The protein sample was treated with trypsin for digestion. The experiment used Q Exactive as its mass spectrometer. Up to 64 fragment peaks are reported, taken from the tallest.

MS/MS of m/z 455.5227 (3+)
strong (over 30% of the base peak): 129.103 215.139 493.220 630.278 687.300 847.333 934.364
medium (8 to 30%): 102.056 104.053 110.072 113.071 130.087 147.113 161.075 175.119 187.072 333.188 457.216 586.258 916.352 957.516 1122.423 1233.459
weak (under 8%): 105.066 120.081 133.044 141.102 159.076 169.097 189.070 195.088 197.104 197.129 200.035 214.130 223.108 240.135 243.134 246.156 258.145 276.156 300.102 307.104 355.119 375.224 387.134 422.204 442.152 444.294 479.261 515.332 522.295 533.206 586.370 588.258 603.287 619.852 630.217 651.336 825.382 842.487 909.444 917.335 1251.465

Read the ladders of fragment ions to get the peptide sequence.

With a charge of 3+, the precursor at m/z 455.5227 amounts to 1363.546 Da as a neutral molecule.

Start at 19.018 (water plus a proton) and follow the y series from the C-terminus:
y1 175.119: +156.101 = R
y2 246.156: +71.037 = A
y3 333.188: +87.032 = S
y4 493.220: +160.032 = C(+57.02)
y5 630.278: +137.058 = H
y6 687.300: +57.022 = G
y7 847.333: +160.033 = C(+57.02)
y8 934.364: +87.031 = S
y10 1122.423: +188.059 = a gap, perhaps G + M
y11 1251.465: +129.042 = E
Difference between MH+ and the last y ion: 113.09 = L/I

Together the steps give LE<gap 188.059>SC(+57.02)GHC(+57.02)SAR, with each open stretch written as its mass. L is written for L/I.

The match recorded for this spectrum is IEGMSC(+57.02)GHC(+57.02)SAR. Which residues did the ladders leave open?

GM weighs 188.062, for the gap of 188.059.
The whole peptide comes to 1363.543 Da, against 1363.546 measured.

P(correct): 0.99
Fragment annotation: 102.056 -> Imm-E | 104.053 -> Imm-M | 110.072 -> Imm-H | 133.044 -> Imm-C(cam) | 159.076 -> int(SA) | 161.075 -> int(GM-CO) | 175.119 -> y1 | 187.072 -> int(EG) | 189.070 -> int(GM) | 195.088 -> int(GH) | 215.139 -> a2 | 243.134 -> b2 | 246.156 -> y2 | 333.188 -> y3 | 355.119 -> int(C(+57.02)GH) | 442.152 -> int(SC(+57.02)GH) | 493.220 -> y4 | 533.206 -> y9²⁺ | 630.278 -> y5 | 687.300 -> y6 | 847.333 -> y7 | 916.352 -> y8-H2O | 917.335 -> y8-NH3 | 934.364 -> y8 | 1122.423 -> y10 | 1233.459 -> y11-H2O | 1251.465 -> y11